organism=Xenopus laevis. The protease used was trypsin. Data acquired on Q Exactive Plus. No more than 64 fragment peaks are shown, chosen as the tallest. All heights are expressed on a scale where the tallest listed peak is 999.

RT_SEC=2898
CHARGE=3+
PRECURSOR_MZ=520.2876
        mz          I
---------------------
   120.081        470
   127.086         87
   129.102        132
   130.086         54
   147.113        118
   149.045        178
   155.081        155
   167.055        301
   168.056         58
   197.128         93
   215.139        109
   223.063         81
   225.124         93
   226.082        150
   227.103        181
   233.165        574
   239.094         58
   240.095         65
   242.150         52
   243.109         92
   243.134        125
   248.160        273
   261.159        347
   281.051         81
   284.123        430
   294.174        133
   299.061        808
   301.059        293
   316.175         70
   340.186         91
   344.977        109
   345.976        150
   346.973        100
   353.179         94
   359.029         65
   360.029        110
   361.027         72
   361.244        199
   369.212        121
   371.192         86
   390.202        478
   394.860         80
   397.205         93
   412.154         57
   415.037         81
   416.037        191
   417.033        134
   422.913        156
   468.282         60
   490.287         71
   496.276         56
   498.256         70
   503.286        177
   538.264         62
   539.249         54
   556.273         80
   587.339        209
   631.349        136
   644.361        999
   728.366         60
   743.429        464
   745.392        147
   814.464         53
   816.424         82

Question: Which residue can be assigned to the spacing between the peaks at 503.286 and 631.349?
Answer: Observed difference: 128.063. Matching residue: glutamine (Q). Residue mass: 128.059.

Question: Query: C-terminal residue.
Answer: Residue: lysine (K).

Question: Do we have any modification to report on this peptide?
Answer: No, none to report.

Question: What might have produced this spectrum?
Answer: FIELQNAVGPEITK - almost certain, 99%

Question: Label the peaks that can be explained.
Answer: imm. F 120.081; internal GP-CO 127.086; y1-H2O 129.102; y1-NH3 130.086; y1 147.113; internal GP 155.081; internal IT-H2O 197.128; internal IT 215.139; internal IE-H2O 225.124; internal PE 227.103; a2 233.165; internal LQ 242.150; internal QN 243.109; internal IE 243.134; y2 248.160; b2 261.159; internal GPE 284.123; y5++ 294.174; internal PEI 340.186; internal ELQ-H2O 353.179; y3 361.244; internal ELQ 371.192; b3 390.202; internal GPEI 397.205; y4 490.287; b4 503.286; y5 587.339; b5 631.349; y6 644.361; b6-NH3 728.366; y7 743.429; b6 745.392; y8 814.464; b7 816.424